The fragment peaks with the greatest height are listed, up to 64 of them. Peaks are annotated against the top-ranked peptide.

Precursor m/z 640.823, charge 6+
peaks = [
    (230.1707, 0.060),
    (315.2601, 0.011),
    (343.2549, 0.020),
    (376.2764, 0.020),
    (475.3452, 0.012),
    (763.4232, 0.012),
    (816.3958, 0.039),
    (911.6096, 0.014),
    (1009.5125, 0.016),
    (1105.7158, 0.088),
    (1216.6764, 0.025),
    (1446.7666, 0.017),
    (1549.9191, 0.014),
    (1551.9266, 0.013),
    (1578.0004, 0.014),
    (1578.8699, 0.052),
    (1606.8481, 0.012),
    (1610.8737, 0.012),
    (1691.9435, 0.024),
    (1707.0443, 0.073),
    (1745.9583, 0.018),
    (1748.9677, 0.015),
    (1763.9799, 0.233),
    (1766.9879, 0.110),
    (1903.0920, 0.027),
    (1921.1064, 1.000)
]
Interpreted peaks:
763.4232	y7
230.1707	intact tag
Ranked matches:
1) [TMT6plex]-ESLTLPSHSLEHLGPPHGGGGGGGSNSSSGPPLGPSHR [weak]
Observed mass: 3838.894 Da

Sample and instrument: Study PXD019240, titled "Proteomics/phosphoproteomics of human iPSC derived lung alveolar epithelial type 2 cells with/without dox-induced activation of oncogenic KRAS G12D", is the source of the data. Origin (species): Homo sapiens. Sample details: strain: iPSC line with NKX2-1 GFP and SFTPC tdTomato reporters; material: iPSC-derived alveolar epithelial type 2 cells; genotype: doxycycline-inducible KRAS G12D in AAVS1; extract: whole proteome; tmt mix: doxycycline vs vehicle. Proteins were proteolysed with trypsin. Mass spectrometer used: Q Exactive HF-X. These are deconvoluted peaks, so an ion of higher charge, the precursor included, can appear at its 1+ m/z.